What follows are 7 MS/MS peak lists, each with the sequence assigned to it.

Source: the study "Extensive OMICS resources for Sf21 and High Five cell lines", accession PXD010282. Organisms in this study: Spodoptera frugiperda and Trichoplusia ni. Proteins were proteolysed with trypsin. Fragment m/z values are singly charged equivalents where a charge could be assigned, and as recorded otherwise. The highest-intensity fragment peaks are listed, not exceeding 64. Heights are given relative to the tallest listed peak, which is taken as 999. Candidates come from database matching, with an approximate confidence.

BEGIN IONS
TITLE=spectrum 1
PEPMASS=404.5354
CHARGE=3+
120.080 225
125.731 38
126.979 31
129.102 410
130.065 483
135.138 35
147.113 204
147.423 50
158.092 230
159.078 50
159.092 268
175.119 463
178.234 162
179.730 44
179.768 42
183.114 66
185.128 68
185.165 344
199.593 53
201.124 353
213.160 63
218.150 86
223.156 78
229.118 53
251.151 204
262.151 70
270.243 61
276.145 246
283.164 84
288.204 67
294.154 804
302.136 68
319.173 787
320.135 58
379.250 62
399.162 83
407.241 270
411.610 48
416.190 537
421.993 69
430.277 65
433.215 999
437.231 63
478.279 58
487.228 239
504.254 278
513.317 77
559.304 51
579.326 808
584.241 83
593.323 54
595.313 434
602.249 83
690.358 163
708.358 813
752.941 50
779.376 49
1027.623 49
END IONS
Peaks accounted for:
mz,ion
175.119,y1
262.151,y2
319.173,y3
433.215,y4
504.254,y5
294.154,b3
407.241,b4
593.323,b5
708.358,b6
779.376,b7
158.092,y1-NH3
416.190,y4-NH3
487.228,y5-NH3
602.249,y6-NH3
276.145,b3-H2O
129.102,a2
223.156,int. HI-CO
251.151,int. HI
437.231,int. HIW
159.092,Imm-W
Putative IDs:
1. GVHIWDANGSR: 0.99
Mods: none
Molecular formula: C52H78N18O16
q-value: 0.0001
Observed mass: 1210.584 Da

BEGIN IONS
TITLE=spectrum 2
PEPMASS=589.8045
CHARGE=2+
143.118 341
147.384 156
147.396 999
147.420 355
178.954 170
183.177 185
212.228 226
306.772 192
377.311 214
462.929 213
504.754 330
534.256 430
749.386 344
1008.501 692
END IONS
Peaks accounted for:
mz,ion
534.256,y4
749.386,y6
1008.501,y9
504.754,y9 2+
143.118,a2
Putative IDs:
1. AVSTASKPMMR: 0.90
Mods: none
Molecular formula: C48H87N15O15S2
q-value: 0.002
Observed mass: 1177.594 Da

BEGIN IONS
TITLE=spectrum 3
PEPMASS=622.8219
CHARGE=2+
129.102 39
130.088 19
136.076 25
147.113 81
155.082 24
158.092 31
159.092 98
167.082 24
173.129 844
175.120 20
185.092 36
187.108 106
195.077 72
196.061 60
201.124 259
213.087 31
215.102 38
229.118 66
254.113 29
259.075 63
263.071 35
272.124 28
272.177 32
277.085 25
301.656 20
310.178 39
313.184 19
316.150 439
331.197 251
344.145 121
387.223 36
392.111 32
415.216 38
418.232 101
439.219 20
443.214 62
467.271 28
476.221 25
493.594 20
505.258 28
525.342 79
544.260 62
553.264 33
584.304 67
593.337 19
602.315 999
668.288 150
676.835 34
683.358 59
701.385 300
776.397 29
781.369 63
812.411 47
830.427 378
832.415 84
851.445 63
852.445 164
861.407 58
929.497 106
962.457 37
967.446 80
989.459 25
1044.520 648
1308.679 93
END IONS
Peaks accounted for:
mz,ion
147.113,y1
331.197,y3
418.232,y4
505.258,y5
602.315,y6
301.656,y6 2+
701.385,y7
830.427,y8
929.497,y9
1044.520,y10
201.124,b2
316.150,b3
415.216,b4
544.260,b5
129.102,y1-H2O
130.088,y1-NH3
313.184,y3-H2O
584.304,y6-H2O
812.411,y8-H2O
173.129,a2
387.223,a4
167.082,int. PS-H2O
185.092,int. PS
187.108,int. DV-CO
215.102,int. DV
229.118,int. ID
254.113,int. PSS-H2O
272.124,int. PSS
344.145,int. DVE
443.214,int. DVEV
Putative IDs:
1. SIDVEVPSSPSK: 0.99
Mods: none
Molecular formula: C53H89N13O21
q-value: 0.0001
Observed mass: 1243.629 Da

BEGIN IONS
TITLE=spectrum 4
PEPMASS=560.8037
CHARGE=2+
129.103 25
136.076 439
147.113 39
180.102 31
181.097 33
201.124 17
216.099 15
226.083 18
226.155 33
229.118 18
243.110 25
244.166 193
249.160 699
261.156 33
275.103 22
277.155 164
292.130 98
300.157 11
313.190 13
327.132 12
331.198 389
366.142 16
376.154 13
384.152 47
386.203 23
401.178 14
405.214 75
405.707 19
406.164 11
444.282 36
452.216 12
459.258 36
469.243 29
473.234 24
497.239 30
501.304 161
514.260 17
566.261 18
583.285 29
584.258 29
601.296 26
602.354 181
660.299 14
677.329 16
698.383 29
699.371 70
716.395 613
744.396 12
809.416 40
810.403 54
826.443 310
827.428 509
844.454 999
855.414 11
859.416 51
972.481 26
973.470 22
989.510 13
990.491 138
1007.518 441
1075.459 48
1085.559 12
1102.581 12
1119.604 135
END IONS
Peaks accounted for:
mz,ion
147.113,y1
244.166,y2
331.198,y3
444.282,y4
501.304,y5
602.354,y6
716.395,y7
844.454,y8
1007.518,y9
277.155,b2
405.214,b3
677.329,b6
129.103,y1-H2O
226.155,y2-H2O
313.190,y3-H2O
698.383,y7-H2O
699.371,y7-NH3
826.443,y8-H2O
827.428,y8-NH3
989.510,y9-H2O
990.491,y9-NH3
660.299,b6-NH3
249.160,a2
201.124,int. IS
216.099,int. NT
243.110,int. QN
292.130,int. YQ
386.203,int. NTGI
401.178,int. QNTG
136.076,Imm-Y
Putative IDs:
1. LYQNTGISPK: 0.99
Mods: none
Molecular formula: C50H81N13O16
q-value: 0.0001
Observed mass: 1119.593 Da

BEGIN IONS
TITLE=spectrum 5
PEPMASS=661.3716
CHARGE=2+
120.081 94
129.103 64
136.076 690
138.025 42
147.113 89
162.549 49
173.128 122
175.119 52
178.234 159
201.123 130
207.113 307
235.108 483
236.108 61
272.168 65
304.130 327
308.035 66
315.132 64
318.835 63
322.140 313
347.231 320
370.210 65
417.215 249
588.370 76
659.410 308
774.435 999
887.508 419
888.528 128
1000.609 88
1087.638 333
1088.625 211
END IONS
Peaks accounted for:
mz,ion
147.113,y1
347.231,y3
588.370,y6
659.410,y7
774.435,y8
1000.609,y10
1087.638,y11
235.108,b2
322.140,b3
129.103,y1-H2O
304.130,b3-H2O
417.215,b4-H2O
207.113,a2
173.128,int. SL-CO
201.123,int. SL
315.132,int. DAGA
136.076,Imm-Y
Putative IDs:
1. YASLIDAGAITVK: 0.99
Mods: none
Molecular formula: C60H100N14O19
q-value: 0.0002
Observed mass: 1320.729 Da

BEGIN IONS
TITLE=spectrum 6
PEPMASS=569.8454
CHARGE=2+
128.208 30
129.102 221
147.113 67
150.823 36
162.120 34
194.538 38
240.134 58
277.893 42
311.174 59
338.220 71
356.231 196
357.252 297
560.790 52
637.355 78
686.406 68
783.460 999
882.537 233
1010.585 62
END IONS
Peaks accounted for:
mz,ion
147.113,y1
686.406,y6
783.460,y7
882.537,y8
1010.585,y9
356.231,b3
129.102,y1-H2O
240.134,b2-NH3
338.220,b3-H2O
637.355,int. PPETLV
Putative IDs:
1. KQVPPETLVK: 0.99
Mods: none
Molecular formula: C52H91N13O15
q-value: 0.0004
Observed mass: 1137.676 Da

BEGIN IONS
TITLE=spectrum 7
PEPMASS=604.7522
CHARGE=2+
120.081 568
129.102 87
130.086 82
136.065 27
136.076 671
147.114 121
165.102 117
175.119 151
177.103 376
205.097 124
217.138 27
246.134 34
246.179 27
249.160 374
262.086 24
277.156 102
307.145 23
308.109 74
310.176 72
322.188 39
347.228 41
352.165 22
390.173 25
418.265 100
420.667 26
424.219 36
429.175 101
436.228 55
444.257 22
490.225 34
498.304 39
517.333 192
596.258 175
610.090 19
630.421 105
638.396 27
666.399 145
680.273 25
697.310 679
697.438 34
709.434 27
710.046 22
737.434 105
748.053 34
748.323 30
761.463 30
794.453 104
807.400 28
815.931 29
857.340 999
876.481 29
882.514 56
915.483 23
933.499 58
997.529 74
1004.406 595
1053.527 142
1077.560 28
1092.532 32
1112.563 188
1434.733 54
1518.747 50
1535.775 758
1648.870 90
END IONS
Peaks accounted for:
mz,ion
175.119,y1
322.188,y2
436.228,y3
596.258,y4
697.310,y5
857.340,y6
429.175,y6 2+
1004.406,y7
205.097,b2
352.165,b3
680.273,y5-NH3
177.103,a2
262.086,int. C(cam)T
308.109,int. FC(cam)
120.081,Imm-F
Putative IDs:
1. GFFC(cam)TC(cam)NFR: 0.99
Mods: carbamidomethylation on C4 and carbamidomethylation on C6
Molecular formula: C53H73N15O14S2
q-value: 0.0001
Observed mass: 1207.490 Da